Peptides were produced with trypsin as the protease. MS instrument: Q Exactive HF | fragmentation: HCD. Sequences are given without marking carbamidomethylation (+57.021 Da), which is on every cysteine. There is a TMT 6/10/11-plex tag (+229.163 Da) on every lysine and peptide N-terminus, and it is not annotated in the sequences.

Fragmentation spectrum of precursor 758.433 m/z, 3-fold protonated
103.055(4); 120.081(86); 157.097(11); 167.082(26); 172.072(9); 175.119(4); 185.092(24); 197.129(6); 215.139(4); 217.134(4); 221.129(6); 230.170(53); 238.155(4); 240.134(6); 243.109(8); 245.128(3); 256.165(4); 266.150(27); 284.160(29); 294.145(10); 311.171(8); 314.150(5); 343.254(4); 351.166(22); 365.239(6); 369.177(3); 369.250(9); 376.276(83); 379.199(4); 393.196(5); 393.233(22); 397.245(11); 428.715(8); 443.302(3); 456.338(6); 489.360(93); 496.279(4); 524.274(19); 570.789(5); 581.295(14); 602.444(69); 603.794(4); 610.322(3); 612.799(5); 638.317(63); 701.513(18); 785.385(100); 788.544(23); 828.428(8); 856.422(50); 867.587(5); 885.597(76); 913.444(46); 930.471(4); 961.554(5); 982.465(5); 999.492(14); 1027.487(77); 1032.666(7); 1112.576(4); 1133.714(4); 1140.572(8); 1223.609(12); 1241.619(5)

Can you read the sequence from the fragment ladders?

The precursor ion (m/z 758.433, charge 3+) has a neutral mass of 2272.277 Da.

Reading the y ions from the C-terminus, with water plus a proton (19.018) as the start:
y1 376.276: +357.258 = K(+229.16)
y2 489.360: +113.084 = L/I
y3 602.444: +113.084 = L/I
y4 701.513: +99.069 = V
y5 788.544: +87.031 = S
y6 885.597: +97.053 = P
y7 1032.666: +147.069 = F
y8 1133.714: +101.048 = T
Going from the last y ion to the whole peptide (MH+): 1139.57 = a gap that this step does not resolve

Stepping through the b ions from the N-terminus, beginning from a proton (1.007):
b1 393.233: +392.226 = Y with the terminal +229.16
b2 524.274: +131.041 = M
b3 581.295: +57.021 = G
b4 638.317: +57.022 = G
b5 785.385: +147.068 = F
b6 856.422: +71.037 = A
b7 913.444: +57.022 = G
b8 1027.487: +114.043 = N
b9 1140.572: +113.085 = L/I
b10 1241.619: +101.047 = T

So the match is YMGGFAGNITFPSVILK, and its mass works out to 2272.270 Da. Telling L from I takes more than these masses.

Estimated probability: 0.99
Annotation: b5 at 785.385; y2 at 489.360; F immonium at 120.081; y1 at 376.276; b8 at 1027.487; y6 at 885.597; y3 at 602.444; b4 at 638.317; tag ion at 230.170; b6 at 856.422; b7 at 913.444; internal PSV at 284.160; internal PSV-H2O at 266.150; internal PS-H2O at 167.082; internal PS at 185.092; y5 at 788.544; b1 at 393.233; b2 at 524.274; y4 at 701.513; a8 at 999.492; b3 at 581.295; b10-H2O at 1223.609; internal PS-CO at 157.097; internal PSVI at 397.245; internal GN at 172.072; internal AGN at 243.109; b9 at 1140.572; a6 at 828.428; y7 at 1032.666; a1 at 365.239; internal IT-H2O at 197.129; b10 at 1241.619; y6-H2O at 867.587; internal IT at 215.139; y8 at 1133.714; a9 at 1112.576; internal FP-CO at 217.134; a2 at 496.279; internal FP at 245.128; a4 at 610.322; y6 2+ at 443.302